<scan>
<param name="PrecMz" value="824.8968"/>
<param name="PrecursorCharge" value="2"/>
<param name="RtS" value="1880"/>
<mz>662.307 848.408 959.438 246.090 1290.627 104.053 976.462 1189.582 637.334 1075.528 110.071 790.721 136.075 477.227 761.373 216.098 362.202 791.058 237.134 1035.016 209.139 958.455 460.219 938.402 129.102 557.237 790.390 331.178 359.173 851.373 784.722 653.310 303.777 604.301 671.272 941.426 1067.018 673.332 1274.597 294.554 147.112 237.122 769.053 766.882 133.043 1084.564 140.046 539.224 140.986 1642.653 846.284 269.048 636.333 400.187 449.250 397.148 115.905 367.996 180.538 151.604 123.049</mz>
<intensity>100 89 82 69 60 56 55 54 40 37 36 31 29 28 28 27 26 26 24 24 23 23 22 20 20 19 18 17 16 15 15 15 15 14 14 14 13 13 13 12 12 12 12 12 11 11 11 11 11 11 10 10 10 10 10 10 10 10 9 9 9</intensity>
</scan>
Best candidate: GGMITNVQSVGQDSQK [almost certain]
Modified residues: none; Calculated monoisotopic mass: 1647.7886 Da; Explained intensity: 58%; Protein: Uncharacterized protein LOC116306403 (LOC116306403, A0A6P8IXZ3); Location: 923-938; Precursor neutral mass: 1647.779 Da; Order taken from the database: G1-M3, G11-Q12, S14-Q15
Peaks accounted for: immonium M at 104.053, y1-H2O at 129.102, y1 at 147.112, internal TN at 216.098, b3 at 246.090, a4 at 331.178, b4 at 359.173, y3 at 362.202, b5 at 460.219, y4 at 477.227, b6-NH3 at 557.237, y6 at 662.307, b7 at 673.332, y7 at 761.373, y8 at 848.408, y9-H2O at 958.455, y9-NH3 at 959.438, y9 at 976.462, y10 at 1075.528, y11 at 1189.582, y12 at 1290.627

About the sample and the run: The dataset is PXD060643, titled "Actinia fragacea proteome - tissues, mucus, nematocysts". The sample derives from Actinia fragacea. Protease for the digest: trypsin. For these measurements the instrument was Q Exactive HF and fragmentation was done by HCD.